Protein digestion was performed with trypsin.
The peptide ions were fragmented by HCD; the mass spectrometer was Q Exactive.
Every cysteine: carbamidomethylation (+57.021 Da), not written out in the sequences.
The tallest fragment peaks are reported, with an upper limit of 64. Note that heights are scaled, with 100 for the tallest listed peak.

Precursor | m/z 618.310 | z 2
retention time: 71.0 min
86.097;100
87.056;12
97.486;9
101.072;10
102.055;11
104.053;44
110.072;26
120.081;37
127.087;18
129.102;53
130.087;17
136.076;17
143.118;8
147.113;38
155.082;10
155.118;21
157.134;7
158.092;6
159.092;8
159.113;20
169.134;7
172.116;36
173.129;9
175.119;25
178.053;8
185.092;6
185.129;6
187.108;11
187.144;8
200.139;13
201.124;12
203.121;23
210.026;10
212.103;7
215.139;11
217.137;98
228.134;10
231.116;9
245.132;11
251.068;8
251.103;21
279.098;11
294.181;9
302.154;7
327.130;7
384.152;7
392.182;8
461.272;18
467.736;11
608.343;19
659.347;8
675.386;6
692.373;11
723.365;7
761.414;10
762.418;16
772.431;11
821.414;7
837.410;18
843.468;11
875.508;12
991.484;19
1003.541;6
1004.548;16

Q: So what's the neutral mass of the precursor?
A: First m/z − 1.00728, then × 2: 1234.605 Da.

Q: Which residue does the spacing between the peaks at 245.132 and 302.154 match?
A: Taking the difference yields 57.022, in agreement with glycine (G), residue mass 57.021.

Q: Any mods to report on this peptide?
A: No, none.

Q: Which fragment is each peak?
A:
- 147.113: y1+ +K
- 461.272: y4+ +SNI
- 608.343: y5+ +F
- 723.365: y6+ +D
- 837.410: y7+ +N
- 467.736: y8++ +P
- 991.484: y9+ +G
- 245.132: b2+ +ML
- 302.154: b3+ +G
- 129.102: y1-H2O+
- 130.087: y1-NH3+
- 217.137: a2+
- 127.087: GP-CO internal
- 155.082: GP internal
- 200.139: NI-CO internal
- 212.103: PN internal
- 228.134: NI internal
- 327.130: PND internal
- 384.152: GPND internal
- 86.097: Imm-L/I
- 87.056: Imm-N
- 104.053: Imm-M
- 120.081: Imm-F

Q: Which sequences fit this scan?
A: MLGPNDFSNIK (99%)

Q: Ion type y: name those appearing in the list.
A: y1, y4, y5, y6, y7, y8 and y9.

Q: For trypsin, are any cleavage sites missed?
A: No.

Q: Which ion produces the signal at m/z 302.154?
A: The peak at m/z 302.154 is b3+: the first 3 residues (MLG), charge 1+.

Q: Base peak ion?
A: The m/z 86.097 peak is Imm-L/I, meaning the immonium ion of leucine or isoleucine.